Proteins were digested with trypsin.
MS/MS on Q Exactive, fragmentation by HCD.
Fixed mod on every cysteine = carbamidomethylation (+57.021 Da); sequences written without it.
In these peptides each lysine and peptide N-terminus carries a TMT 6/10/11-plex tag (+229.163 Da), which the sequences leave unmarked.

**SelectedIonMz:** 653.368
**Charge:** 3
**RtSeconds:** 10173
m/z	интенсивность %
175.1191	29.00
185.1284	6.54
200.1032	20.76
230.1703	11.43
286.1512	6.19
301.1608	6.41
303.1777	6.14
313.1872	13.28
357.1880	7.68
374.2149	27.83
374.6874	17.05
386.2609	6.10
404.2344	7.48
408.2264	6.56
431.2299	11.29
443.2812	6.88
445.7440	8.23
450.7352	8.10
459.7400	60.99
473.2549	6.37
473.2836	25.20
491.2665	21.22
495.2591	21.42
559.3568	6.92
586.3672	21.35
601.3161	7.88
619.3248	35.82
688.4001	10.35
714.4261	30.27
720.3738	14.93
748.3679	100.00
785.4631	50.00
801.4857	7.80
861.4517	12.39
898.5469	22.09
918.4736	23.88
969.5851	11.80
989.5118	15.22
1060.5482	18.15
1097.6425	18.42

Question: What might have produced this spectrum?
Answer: SSSQELGAALAQLVAQR
ID confidence: 0.99

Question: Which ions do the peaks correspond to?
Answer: 175.1191 (y1) | 303.1777 (y2) | 374.2149 (y3) | 473.2836 (y4) | 586.3672 (y5) | 714.4261 (y6) | 785.4631 (y7) | 898.5469 (y8) | 969.5851 (y9) | 1097.6425 (y11) | 404.2344 (b2) | 491.2665 (b3) | 619.3248 (b4) | 748.3679 (b5) | 861.4517 (b6) | 918.4736 (b7) | 989.5118 (b8) | 1060.5482 (b9) | 286.1512 (y2-NH3) | 357.1880 (y3-NH3) | 473.2549 (b3-H2O) | 601.3161 (b4-H2O) | 720.3738 (a5) | 185.1284 (internal-AL) | 200.1032 (internal-AQ) | 313.1872 (internal-LAQ) | 230.1703 (tag ion)

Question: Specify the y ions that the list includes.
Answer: y1, y2, y3, y4, y5, y6, y7, y8, y9 and y11.